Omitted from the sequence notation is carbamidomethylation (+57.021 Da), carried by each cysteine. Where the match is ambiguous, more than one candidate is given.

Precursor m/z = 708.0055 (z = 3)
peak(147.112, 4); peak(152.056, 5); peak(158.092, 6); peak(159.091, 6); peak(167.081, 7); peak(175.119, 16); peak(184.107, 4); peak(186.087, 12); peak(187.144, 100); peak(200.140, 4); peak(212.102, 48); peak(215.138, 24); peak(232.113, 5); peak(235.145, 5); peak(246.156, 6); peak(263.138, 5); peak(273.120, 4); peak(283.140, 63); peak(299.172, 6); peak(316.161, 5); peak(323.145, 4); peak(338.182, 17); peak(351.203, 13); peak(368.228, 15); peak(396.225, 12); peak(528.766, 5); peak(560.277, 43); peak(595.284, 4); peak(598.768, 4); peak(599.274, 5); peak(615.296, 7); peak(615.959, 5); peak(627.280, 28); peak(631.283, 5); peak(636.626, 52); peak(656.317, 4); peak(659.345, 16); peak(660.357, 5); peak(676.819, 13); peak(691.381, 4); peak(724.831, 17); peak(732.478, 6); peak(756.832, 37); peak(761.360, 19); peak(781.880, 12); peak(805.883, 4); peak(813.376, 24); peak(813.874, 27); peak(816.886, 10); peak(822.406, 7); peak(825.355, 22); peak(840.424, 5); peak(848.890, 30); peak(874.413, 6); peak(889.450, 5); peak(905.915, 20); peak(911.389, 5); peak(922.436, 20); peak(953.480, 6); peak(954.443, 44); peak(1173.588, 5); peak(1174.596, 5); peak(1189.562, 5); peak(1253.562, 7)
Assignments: 187.144 a2; 283.140 int(PNA); 636.626 y17^3; 212.102 int(PN); 954.443 y17^2; 756.832 y13^2; 848.890 y15^2; 627.280 y11^2; 813.874 y14^2 isotope; 215.138 b2; 813.376 y14^2; 825.355 y6; 922.436 y17-CH4SO^2; 905.915 y16^2; 761.360 y6-CH4SO; 338.182 y2; 724.831 y13-CH4SO^2; 175.119 y1; 676.819 y12^2; 396.225 int(LPNA); 186.087 int(NA); 1253.562 y11; 299.172 int(NAI); 158.092 y1-NH3; 889.450 y7-CH4SO; 599.274 y10^2 isotope; 1189.562 y11-CH4SO; 598.768 y10^2; 184.107 int(PN-CO); 595.284 y11-CH4SO^2
Candidates, best first: {"TLPNAICVGAGDKPM[Oxidation]NEYR": 0.99}
Mods: oxidation on M15
Theoretical neutral mass: 2120.9983 Da
Error: -1.7 ppm
Share of listed intensity explained: 73%
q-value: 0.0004
Taxon: Homo sapiens
Observed mass: 2120.995 Da
Order not shown by the fragments: T1-L2, A10-K13, P14-E17

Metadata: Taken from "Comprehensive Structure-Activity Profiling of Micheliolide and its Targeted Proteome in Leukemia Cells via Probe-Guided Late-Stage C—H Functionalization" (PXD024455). In terms of species, the sample is from Homo sapiens. Sample conditions: strain: M9-ENL1; material: cell lysate; extract: neutravidin pull-down with biotinylated micheliolide probe. Enzyme: trypsin. Fragmentation by HCD; spectra measured on Q Exactive Plus.